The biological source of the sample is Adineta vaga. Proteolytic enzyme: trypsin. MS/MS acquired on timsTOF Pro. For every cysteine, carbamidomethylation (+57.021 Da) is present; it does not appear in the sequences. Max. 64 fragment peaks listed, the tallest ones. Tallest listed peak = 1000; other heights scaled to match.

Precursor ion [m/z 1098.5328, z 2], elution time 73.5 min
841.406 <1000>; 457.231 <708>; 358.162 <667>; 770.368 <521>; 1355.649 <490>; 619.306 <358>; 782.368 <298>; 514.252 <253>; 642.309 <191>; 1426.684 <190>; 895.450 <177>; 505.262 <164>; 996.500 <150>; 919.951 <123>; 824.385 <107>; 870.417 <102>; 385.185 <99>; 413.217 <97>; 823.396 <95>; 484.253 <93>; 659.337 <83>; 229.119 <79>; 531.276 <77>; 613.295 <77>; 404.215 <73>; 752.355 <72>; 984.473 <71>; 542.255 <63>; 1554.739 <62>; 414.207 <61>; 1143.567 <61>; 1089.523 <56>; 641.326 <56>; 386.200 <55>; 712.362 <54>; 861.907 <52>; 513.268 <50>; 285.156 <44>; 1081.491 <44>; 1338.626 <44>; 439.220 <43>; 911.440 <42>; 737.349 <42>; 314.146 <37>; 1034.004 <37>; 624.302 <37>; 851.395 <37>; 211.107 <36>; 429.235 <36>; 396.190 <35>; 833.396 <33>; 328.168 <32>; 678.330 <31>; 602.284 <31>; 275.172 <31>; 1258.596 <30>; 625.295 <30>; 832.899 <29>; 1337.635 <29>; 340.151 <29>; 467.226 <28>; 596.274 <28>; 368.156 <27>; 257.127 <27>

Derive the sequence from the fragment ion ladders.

Charge 2+ and m/z 1098.5328 put the neutral mass of the precursor at 2195.051 Da.

y ions, from the C-terminus, starting at water plus a proton (19.018):
y2 275.172: +256.154 = a gap that may be K + Q (this step gives no order)
y3 404.215: +129.043 = E
y4 505.262: +101.047 = T
y5 619.306: +114.044 = N
y6 782.368: +163.062 = Y
y7 895.450: +113.082 = L/I
y8 996.500: +101.050 = T
y9 1143.567: +147.067 = F
y10 1258.596: +115.029 = D
y11 1355.649: +97.053 = P
y12 1426.684: +71.035 = A
y13 1554.739: +128.055 = Q
What remains between the final y ion and the whole peptide (MH+)? 641.32 = a gap (residues unknown)

The b ions, taken from the N-terminus, build up from a proton (1.007):
b2 229.119: +228.112 = a gap that may be D + L/I, or E + V, or M + P (this step gives no order)
b3 358.162: +129.043 = E
b4 457.231: +99.069 = V
b5 514.252: +57.021 = G
b6 642.309: +128.057 = Q
b7 770.368: +128.059 = Q
b8 841.406: +71.038 = A

That gives [228.112 Da]EVGQQAPDFTLYNTE[256.154 Da]; these steps do not settle the rest. L is written for L/I.

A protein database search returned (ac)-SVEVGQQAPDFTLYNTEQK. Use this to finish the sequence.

228.112 = (ac)-SV (calculated 228.111)
256.154 = QK (calculated 256.154)
Calculated mass 2195.038 Da; observed 2195.051 Da.

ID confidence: almost certain
Matched peaks:
m/z 841.406: b8
m/z 457.231: b4
m/z 358.162: b3
m/z 770.368: b7
m/z 1355.649: y11
m/z 619.306: y5
m/z 782.368: y6
m/z 514.252: b5
m/z 642.309: b6
m/z 1426.684: y12
m/z 895.450: y7
m/z 505.262: y4
m/z 996.500: y8
m/z 919.951: y16++
m/z 824.385: b8-NH3
m/z 870.417: y15++
m/z 385.185: int(GQQA)
m/z 413.217: int(VGQQ)
m/z 823.396: b8-H2O
m/z 229.119: b2
m/z 404.215: y3
m/z 752.355: b7-H2O
m/z 984.473: y17++
m/z 1554.739: y13
m/z 1143.567: y9
m/z 1089.523: p-H2O++
m/z 386.200: y3-H2O
m/z 861.907: y15-NH3++
m/z 285.156: int(VGQ)
m/z 1338.626: y11-NH3
m/z 439.220: b4-H2O
m/z 911.440: y16-NH3++
m/z 737.349: int(PDFTLY)
m/z 314.146: int(GQQ)
m/z 1034.004: y18++
m/z 624.302: b6-H2O
m/z 211.107: b2-H2O
m/z 429.235: a4
m/z 833.396: y14-NH3++
m/z 678.330: y11++
m/z 602.284: y5-NH3
m/z 275.172: y2
m/z 1258.596: y10
m/z 832.899: y14-H2O++
m/z 1337.635: y11-H2O
m/z 340.151: b3-H2O
m/z 257.127: int(QQ)